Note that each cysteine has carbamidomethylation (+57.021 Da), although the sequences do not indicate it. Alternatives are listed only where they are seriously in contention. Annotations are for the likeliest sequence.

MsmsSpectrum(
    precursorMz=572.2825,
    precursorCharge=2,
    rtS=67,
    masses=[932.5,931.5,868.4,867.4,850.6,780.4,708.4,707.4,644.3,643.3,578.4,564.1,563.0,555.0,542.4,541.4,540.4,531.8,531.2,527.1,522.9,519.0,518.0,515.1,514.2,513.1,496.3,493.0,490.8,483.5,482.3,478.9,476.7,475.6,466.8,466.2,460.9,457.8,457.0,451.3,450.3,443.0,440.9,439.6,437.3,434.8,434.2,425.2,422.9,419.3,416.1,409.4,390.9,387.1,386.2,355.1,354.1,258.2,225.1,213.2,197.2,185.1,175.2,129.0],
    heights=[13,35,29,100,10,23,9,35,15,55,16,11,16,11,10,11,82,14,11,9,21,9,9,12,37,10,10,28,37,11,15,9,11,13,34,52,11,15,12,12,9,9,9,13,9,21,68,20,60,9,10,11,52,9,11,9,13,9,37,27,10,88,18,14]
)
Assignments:
y1 +R: 175.2
y3 +QM[+15.9949]: 450.3
y4 +Q: 578.4
y5 +E: 707.4
y6²⁺ +H: 422.9
y7 +S: 931.5
y7²⁺: 466.2
y8²⁺ +I: 522.9
b2 +VI: 213.2
b4 +SH: 437.3
b4-H2O: 419.3
a2: 185.1
a4: 409.4
y5 13C: 708.4
y7 13C: 932.5
Putative peptide: VISHEQQM[+15.9949]R
Posterior probability: 99%
Close rivals: nothing close
Molecular formula: C46H78N16O16S | Precursor error: +0.2 ppm | Bonds covered: 7 of 8 | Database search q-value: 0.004 | From protein: Uncharacterized protein YjjI (yjjI, P37342) | Location: 505-513 | Species: Escherichia coli | Residues whose order the peaks leave open: Q7-M8

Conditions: Material from Escherichia coli was analysed. Sample conditions: material: cell pellet; medium: Mueller-Hinton II broth; time: overnight culture. Digestion was done with trypsin. The instrument in this experiment was Orbitrap Fusion Lumos; ions were fragmented by HCD. Fragment m/z values are accurate only to about 0.5.